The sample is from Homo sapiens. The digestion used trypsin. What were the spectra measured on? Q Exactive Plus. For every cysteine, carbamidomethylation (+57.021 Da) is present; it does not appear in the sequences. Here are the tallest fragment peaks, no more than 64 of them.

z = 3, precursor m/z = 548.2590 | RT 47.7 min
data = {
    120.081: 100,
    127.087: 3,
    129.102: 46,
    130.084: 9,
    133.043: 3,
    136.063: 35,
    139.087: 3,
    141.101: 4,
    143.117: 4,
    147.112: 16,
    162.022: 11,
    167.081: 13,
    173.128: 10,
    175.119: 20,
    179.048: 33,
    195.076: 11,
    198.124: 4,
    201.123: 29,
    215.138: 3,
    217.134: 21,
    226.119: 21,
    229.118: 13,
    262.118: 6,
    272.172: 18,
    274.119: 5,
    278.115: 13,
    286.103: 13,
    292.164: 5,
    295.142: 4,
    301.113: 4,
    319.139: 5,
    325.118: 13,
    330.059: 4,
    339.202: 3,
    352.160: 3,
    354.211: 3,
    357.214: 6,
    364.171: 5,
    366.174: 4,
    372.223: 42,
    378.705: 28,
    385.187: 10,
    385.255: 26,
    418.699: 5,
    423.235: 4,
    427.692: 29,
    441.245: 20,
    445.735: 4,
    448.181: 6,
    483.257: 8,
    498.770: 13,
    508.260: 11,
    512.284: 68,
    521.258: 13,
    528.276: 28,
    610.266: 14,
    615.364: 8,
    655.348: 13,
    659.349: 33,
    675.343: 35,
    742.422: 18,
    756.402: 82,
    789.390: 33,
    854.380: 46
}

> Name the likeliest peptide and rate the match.
KVEGNFNPFAS[+79.9663]PQK
Estimated confidence: confident, 99%
Next best: none found

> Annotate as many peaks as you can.
* 147.112 = y1
* 372.223 = y3
* 610.266 = y5
* 854.380 = y7
* 427.692 = y7 2+
* 357.214 = b3
* 528.276 = b5
* 675.343 = b6
* 789.390 = b7
* 129.102 = y1-H2O
* 130.084 = y1-NH3
* 354.211 = y3-H2O
* 441.245 = y4-H3PO4
* 512.284 = y5-H3PO4
* 659.349 = y6-H3PO4
* 756.402 = y7-H3PO4
* 378.705 = y7-H3PO4 2+
* 339.202 = b3-H2O
* 508.260 = b9-H2O 2+
* 198.124 = PQ-CO internal
* 201.123 = VE-CO internal
* 226.119 = PQ internal
* 229.118 = VE internal
* 262.118 = NF internal
* 301.113 = EGN internal
* 319.139 = GNF internal
* 448.181 = EGNF internal
* 120.081 = Imm-F

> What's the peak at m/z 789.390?
m/z 789.390 represents b7, namely the first 7 residues (KVEGNFN), charge 1+.

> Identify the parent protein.
Protein ILRUN (ILRUN, Q9H6K1), residues 205 to 218.